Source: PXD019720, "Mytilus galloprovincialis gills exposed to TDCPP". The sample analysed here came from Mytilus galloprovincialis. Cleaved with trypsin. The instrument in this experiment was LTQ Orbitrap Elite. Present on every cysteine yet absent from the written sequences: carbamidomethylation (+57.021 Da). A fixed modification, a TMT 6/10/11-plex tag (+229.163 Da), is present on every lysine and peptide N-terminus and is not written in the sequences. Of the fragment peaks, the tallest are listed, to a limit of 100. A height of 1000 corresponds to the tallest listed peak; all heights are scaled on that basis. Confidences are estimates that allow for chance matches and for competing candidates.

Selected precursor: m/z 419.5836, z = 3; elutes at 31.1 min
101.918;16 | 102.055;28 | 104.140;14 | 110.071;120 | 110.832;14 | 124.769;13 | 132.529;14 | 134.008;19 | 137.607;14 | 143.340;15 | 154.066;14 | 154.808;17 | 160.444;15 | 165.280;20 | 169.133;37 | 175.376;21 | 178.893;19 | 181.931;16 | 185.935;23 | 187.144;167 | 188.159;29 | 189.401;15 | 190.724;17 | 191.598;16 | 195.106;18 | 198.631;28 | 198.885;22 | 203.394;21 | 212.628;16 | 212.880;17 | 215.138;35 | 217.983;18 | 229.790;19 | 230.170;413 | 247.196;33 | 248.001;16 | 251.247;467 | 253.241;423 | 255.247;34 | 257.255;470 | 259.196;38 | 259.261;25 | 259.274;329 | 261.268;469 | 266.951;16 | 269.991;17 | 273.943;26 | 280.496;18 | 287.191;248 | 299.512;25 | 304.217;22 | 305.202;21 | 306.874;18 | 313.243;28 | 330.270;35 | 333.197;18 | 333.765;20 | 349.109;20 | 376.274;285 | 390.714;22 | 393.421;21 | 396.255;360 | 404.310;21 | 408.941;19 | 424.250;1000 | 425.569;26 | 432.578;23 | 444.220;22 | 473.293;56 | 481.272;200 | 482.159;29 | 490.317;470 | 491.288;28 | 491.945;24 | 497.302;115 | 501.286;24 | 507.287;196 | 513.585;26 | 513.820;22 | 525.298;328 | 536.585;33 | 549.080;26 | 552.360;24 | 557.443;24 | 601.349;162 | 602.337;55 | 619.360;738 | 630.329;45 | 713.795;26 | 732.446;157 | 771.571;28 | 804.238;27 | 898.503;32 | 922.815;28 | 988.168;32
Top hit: GHTIENK
Reliability: 0.99
Modifications: only the fixed ones
Elemental formula: C49[13C]8H95N13[15N]2O16
Cleavages seen: 6 of 6
Residues whose order the peaks leave open: none
Identified fragments: 102.055: immonium E; 110.071: immonium H; 187.144: int. TI-CO; 212.628: b2^2; 215.138: int. TI; 230.170: cleaved tag; 259.196: a1; 287.191: b1; 376.274: y1; 396.255: a2; 424.250: b2; 473.293: y2-NH3; 490.317: y2; 497.302: a3; 507.287: b3-H2O; 525.298: b3; 601.349: y3-H2O; 602.337: y3-NH3; 619.360: y3; 732.446: y4